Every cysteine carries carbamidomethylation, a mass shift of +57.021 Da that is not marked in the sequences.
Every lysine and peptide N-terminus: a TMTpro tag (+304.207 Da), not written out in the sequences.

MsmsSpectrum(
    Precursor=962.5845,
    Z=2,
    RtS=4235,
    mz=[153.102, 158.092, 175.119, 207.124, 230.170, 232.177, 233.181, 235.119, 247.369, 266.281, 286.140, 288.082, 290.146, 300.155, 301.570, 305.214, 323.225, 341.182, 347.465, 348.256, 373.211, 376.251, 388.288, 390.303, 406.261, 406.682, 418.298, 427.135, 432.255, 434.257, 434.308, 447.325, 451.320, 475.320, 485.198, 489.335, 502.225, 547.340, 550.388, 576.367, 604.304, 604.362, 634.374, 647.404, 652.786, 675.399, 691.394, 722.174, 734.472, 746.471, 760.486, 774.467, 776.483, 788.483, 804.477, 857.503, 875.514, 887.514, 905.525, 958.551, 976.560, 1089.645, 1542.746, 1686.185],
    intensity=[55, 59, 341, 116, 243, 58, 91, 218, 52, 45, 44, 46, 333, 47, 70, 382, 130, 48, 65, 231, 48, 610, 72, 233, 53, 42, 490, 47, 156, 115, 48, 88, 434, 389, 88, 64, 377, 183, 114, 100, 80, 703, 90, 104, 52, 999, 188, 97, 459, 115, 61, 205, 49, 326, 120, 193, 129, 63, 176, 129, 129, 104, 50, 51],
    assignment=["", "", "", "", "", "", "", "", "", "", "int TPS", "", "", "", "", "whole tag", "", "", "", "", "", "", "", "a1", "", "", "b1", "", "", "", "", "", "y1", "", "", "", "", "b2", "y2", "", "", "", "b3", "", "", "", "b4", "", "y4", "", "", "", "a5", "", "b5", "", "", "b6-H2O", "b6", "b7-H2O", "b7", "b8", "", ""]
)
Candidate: LESGLTALTPSVK
Probability: 99%
Modified residues: only the fixed ones
Monoisotopic mass: 1923.1538 Da
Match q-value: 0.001
Measured neutral mass: 1923.154 Da

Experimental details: The sample was prepared from Rattus norvegicus. Sample details: material: whole brain. Protease used: trypsin. The spectra come from Orbitrap Fusion, and fragmentation was by HCD.